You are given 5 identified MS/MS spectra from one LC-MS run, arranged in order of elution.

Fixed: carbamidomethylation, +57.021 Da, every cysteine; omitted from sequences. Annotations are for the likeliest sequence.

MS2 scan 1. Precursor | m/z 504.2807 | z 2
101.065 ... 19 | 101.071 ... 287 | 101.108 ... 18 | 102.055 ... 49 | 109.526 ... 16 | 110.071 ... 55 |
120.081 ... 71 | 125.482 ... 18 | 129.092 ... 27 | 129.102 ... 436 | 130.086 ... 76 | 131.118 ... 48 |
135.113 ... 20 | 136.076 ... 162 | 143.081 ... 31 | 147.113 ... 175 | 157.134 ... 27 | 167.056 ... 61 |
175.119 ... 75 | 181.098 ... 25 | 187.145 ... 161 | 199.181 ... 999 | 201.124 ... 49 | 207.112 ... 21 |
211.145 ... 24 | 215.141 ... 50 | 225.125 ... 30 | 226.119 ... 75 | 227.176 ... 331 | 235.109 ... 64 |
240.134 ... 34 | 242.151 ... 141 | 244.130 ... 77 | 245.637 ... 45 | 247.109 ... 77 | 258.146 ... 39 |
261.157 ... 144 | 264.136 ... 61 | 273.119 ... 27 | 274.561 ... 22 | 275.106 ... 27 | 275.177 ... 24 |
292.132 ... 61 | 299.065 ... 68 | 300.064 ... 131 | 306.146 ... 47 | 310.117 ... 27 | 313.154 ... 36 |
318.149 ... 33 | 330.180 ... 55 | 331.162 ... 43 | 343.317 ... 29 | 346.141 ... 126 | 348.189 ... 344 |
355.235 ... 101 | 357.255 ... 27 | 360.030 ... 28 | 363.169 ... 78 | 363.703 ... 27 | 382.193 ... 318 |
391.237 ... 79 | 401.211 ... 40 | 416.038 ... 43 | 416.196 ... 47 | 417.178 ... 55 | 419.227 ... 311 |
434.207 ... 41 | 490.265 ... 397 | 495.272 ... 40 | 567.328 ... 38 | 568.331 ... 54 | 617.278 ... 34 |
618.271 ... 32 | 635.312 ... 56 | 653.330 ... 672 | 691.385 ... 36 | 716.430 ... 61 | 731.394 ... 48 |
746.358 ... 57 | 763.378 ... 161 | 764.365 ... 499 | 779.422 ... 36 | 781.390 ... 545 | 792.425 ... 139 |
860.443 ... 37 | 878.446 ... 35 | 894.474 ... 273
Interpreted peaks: y1+ +K at 147.11, y2+ +N at 261.16, y3+ +S at 348.19, y4+ +A at 419.23, y5+ +A at 490.27, y5++ at 245.64, y6+ +Y at 653.33, y7+ +Q at 781.39, y8+ +L at 894.47, b2+ +IL at 227.18, b3+ +Q at 355.24, y1-H2O+ at 129.10, y1-NH3+ at 130.09, y2-NH3+ at 244.13, y3-H2O+ at 330.18, y3-NH3+ at 331.16, y6-H2O+ at 635.31, y7-H2O+ at 763.38, y7-NH3+ at 764.37, y7-H2O++ at 382.19, a2+ at 199.18, precursor-H2O++ at 495.27, int. AA at 143.08, int. YA at 235.11, int. LQ at 242.15, int. QY-CO at 264.14, int. ASN at 273.12, int. QY at 292.13, int. YAA at 306.15, int. QYA at 363.17, int. QYAA at 434.21, immonium Q at 101.07, immonium K at 101.11, immonium Y at 136.08
Top hit: ILQYAASNK
Estimated probability: 99%
Elemental formula: C45H74N12O14; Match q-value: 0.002; Order not fixed by the main ion series: none

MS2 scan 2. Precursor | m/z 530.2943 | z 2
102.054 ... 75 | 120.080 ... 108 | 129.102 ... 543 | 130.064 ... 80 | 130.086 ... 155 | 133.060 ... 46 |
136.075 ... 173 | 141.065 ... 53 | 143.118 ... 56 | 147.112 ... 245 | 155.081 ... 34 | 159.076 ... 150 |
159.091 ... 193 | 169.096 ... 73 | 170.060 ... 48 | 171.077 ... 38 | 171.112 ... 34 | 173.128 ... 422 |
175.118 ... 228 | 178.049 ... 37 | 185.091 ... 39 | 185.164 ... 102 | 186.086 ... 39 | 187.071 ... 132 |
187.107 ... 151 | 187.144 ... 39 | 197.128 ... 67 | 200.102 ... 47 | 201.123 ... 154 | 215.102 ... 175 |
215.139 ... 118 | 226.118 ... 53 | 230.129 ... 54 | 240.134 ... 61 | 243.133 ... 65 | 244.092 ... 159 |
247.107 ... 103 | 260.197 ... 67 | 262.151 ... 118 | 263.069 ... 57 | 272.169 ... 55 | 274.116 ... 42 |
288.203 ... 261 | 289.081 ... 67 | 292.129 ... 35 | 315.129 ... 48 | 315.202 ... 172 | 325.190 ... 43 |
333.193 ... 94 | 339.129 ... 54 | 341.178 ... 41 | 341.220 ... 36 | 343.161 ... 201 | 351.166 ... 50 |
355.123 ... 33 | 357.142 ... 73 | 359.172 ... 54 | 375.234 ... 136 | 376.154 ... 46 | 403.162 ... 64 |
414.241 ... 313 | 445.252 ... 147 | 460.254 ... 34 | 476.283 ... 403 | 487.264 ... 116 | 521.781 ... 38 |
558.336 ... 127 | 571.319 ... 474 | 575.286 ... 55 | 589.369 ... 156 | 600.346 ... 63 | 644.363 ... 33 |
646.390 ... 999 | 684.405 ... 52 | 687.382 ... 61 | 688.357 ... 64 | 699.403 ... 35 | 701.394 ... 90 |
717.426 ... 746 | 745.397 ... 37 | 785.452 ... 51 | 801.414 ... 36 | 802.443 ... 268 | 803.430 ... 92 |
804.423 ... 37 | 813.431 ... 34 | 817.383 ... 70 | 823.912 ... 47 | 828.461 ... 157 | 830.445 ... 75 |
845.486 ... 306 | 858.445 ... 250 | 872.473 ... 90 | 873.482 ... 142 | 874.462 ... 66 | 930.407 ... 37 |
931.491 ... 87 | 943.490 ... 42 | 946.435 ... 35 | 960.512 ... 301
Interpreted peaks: y1+ +R at 175.12, y2+ +S at 262.15, y3+ +L at 375.23, y4+ +T at 476.28, y5+ +L at 589.37, y6+ +G at 646.39, y7+ +A at 717.43, y8+ +Q at 845.49, y9+ +D at 960.51, b2+ +VD at 215.10, b3+ +Q at 343.16, y8-NH3+ at 828.46, y8-H2O++ at 414.24, y9-NH3+ at 943.49, a2+ at 187.11, precursor-NH3++ at 521.78, int. DQA at 315.13
Top hit: VDQAGLTLSR
Estimated probability: 99%
Elemental formula: C44H78N14O16; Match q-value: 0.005; Order not fixed by the main ion series: none

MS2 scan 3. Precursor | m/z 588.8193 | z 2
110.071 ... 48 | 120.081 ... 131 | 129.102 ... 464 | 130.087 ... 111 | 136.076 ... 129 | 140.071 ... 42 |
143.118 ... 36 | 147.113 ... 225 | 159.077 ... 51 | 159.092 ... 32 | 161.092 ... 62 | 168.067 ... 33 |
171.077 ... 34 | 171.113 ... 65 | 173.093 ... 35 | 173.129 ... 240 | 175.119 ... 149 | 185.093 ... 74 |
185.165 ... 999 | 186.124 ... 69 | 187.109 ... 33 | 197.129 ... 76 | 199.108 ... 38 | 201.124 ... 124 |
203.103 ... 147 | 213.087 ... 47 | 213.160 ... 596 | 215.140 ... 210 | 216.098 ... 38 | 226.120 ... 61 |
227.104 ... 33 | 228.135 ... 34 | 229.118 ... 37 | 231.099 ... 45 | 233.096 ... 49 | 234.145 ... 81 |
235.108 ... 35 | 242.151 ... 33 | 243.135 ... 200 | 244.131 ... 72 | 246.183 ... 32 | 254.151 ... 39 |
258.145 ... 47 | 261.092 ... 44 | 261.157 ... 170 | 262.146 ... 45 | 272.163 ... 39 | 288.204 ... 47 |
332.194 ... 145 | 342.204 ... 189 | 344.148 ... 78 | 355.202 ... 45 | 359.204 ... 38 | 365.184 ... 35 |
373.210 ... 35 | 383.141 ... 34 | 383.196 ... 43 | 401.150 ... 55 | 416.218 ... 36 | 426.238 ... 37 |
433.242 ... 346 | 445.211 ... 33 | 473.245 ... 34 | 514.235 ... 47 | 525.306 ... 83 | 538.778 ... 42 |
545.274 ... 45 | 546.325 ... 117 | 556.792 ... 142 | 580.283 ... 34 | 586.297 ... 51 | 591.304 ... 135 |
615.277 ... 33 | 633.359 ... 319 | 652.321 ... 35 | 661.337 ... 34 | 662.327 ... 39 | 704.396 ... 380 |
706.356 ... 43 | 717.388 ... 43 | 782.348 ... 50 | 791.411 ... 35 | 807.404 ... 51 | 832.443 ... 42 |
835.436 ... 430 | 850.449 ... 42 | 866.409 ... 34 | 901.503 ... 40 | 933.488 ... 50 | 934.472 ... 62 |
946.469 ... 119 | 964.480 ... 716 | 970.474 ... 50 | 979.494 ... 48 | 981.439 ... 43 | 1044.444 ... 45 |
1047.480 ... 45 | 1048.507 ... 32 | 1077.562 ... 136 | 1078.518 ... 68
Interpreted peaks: y1+ +K at 147.11, y2+ +N at 261.16, y3+ +A at 332.19, y4+ +T at 433.24, y5+ +I at 546.33, y6+ +S at 633.36, y7+ +A at 704.40, y8+ +M at 835.44, y9+ +E at 964.48, y10+ +L at 1077.56, b2+ +VL at 213.16, b3+ +E at 342.20, b4+ +M at 473.25, y1-H2O+ at 129.10, y1-NH3+ at 130.09, y2-NH3+ at 244.13, y4-NH3+ at 416.22, y9-H2O+ at 946.47, a2+ at 185.17, int. AS at 159.08, int. TA at 173.09, int. SI-CO at 173.13, int. IT-H2O at 197.13, int. SI at 201.12, int. IT at 215.14, int. EM-CO at 233.10, int. LE at 243.14, int. ASI-H2O at 254.15, int. EM at 261.09, int. ASI at 272.16, int. ASIT at 373.21, int. LEMA at 445.21
Top hit: VLEMASITANK
Estimated probability: 99%
Elemental formula: C50H89N13O17S; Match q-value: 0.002; Order not fixed by the main ion series: none

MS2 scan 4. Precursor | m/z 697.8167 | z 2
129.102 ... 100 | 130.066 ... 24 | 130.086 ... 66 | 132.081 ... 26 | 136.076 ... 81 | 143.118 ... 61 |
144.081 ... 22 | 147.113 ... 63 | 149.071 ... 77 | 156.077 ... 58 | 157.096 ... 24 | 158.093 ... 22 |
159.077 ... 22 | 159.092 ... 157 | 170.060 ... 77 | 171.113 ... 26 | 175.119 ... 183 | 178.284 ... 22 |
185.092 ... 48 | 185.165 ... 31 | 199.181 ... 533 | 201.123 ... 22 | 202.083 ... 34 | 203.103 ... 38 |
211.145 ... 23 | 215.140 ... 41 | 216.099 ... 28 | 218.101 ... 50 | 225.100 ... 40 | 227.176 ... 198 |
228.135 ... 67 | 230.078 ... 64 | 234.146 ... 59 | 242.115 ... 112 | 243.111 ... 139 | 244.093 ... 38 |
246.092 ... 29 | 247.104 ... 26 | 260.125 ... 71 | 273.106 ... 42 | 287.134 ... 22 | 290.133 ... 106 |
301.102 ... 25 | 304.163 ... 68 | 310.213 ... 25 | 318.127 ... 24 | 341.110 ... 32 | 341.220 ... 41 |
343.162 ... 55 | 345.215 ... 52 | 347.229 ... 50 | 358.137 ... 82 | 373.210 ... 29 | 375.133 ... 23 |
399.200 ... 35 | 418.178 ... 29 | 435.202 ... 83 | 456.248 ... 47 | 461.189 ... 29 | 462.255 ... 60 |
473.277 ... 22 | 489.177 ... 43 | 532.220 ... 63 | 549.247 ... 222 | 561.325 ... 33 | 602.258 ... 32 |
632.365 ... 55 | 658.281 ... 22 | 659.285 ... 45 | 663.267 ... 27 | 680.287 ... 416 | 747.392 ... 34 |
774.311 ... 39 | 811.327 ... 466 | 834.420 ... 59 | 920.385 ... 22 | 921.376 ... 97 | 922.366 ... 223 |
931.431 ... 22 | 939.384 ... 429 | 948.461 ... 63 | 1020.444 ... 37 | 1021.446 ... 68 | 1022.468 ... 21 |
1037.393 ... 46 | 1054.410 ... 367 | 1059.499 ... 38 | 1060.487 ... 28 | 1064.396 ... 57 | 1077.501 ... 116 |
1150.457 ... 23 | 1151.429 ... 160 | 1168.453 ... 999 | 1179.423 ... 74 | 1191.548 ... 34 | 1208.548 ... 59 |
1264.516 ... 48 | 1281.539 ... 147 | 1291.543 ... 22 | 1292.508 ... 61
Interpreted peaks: y1+ +R at 175.12, y2+ +E at 304.16, y3+ +M at 435.20, y4+ +N at 549.25, y5+ +M at 680.29, y6+ +M at 811.33, y7+ +Q at 939.38, y8+ +D at 1054.41, y9+ +N at 1168.45, y10+ +L at 1281.54, b2+ +IL at 227.18, b3+ +N at 341.22, b4+ +D at 456.25, y1-NH3+ at 158.09, y2-NH3+ at 287.13, y3-NH3+ at 418.18, y4-NH3+ at 532.22, y5-NH3+ at 663.27, y7-H2O+ at 921.38, y7-NH3+ at 922.37, y7-H2O++ at 461.19, y8-NH3+ at 1037.39, y9-H2O+ at 1150.46, y9-NH3+ at 1151.43, y10-NH3+ at 1264.52, a2+ at 199.18, int. ND-CO at 202.08, int. DQ-CO at 216.10, int. LN at 228.14, int. ND at 230.08, int. DQ at 244.09, int. MN at 246.09, int. LND at 343.16, int. NDQ at 358.14, int. DQM at 375.13, int. NDQM at 489.18
Top hit: ILNDQMMNMER
Estimated probability: 99%
Elemental formula: C55H95N17O19S3; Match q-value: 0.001; Order not fixed by the main ion series: none

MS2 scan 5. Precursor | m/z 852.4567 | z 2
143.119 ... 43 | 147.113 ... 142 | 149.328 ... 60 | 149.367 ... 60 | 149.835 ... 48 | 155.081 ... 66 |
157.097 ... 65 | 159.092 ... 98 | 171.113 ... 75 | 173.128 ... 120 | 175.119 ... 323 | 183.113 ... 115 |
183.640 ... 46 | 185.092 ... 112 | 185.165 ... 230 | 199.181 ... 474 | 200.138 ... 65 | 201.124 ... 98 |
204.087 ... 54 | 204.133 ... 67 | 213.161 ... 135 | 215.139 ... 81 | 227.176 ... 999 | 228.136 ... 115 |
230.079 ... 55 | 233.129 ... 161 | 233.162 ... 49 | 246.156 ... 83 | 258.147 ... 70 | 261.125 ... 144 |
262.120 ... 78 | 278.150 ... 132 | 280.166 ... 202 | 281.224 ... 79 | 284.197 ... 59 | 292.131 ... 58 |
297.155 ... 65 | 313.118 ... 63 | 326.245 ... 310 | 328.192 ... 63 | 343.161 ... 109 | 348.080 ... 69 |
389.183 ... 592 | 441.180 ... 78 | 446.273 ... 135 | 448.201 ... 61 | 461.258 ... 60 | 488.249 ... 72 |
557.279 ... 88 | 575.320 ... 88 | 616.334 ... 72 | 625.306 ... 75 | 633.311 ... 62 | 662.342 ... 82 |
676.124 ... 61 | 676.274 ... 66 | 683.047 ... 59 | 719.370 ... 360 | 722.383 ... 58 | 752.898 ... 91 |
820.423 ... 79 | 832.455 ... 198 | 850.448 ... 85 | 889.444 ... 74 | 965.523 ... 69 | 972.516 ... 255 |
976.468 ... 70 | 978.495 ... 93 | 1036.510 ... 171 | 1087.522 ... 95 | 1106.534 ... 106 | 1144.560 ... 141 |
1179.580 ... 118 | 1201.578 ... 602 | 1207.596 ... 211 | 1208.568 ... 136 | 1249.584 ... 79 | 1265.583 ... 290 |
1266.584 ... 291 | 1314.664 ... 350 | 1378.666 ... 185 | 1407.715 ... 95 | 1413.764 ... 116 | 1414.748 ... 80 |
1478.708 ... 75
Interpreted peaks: y1+ +R at 175.12, y2+ +A at 246.16, y4+ +TV at 446.27, y5+ +E at 575.32, y6+ +S at 662.34, y7+ +G at 719.37, y8+ +L at 832.46, y10+ +GM[+15.9949] at 1036.51, y12+ +GD at 1208.57, y13+ +G at 1265.58, y14+ +L at 1378.67, b2+ +IL at 227.18, b3+ +V at 326.25, y10-CH4SO+ at 972.52, y12-CH4SO+ at 1144.56, y13-CH4SO+ at 1201.58, y14-CH4SO+ at 1314.66, a2+ at 199.18, int. LGG at 228.14, int. GGD at 230.08, int. LGS at 258.15, int. LGGD at 343.16, y13+ 13C at 1266.58
Top hit: ILVLGGDGM[+15.9949]LGSETVAR
Estimated probability: 99%
Elemental formula: C72H126N20O25S; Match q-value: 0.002; Order not fixed by the main ion series: G6-D7, G8-M9, T14-V15

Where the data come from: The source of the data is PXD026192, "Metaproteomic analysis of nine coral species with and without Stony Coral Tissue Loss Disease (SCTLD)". Metaproteomic survey of the coral holobiont in nine reef-building coral species sampled as apparently healthy colonies or colonies with Stony Coral Tissue Loss Disease (SCTLD), to find molecular traits of disease progression shared across species. The runs here cover six species. The proteins were cleaved with trypsin. Run on Orbitrap Fusion Lumos.